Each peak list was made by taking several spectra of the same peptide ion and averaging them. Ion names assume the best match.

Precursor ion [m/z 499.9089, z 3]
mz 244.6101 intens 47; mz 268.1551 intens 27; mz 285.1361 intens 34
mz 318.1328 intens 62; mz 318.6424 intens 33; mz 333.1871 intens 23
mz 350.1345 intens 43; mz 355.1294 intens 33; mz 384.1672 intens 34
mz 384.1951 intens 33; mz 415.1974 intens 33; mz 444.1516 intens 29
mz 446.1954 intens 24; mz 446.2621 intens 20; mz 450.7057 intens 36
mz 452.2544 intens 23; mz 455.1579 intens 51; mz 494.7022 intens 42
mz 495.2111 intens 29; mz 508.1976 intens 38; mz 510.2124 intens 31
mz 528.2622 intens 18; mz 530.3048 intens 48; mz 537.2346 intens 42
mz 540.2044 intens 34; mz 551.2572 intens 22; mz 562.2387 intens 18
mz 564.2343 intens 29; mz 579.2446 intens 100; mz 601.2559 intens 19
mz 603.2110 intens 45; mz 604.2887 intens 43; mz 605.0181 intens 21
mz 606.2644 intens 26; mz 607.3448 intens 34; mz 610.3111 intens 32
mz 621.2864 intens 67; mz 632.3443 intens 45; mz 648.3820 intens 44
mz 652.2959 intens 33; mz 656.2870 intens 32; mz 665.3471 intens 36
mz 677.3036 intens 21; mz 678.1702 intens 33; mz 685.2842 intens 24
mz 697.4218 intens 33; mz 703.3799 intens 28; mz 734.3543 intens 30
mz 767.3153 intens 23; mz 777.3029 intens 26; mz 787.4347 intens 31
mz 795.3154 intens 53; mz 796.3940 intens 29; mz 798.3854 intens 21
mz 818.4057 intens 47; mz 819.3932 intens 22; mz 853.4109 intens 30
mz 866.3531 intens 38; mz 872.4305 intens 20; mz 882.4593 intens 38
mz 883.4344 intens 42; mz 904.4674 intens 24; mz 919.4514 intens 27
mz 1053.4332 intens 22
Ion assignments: 333.1871 (y(2)), 446.2621 (y(3)), 632.3443 (y(4)), 703.3799 (y(5)), 818.4057 (y(6)), 919.4514 (y(7)), 508.1976 (b(5)), 579.2446 (b(6)), 795.3154 (b(8)), 866.3531 (b(9)), 621.2864 (y(11)-H2O^2), 777.3029 (b(8)-H2O), 767.3153 (a(8))
Suggested sequence: THGPDATDAWLWK
Confidence in the match: near certain, 99%
Could also be: nothing close
Modifications: none

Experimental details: Taxon: Zea mays. Acquired with CID fragmentation.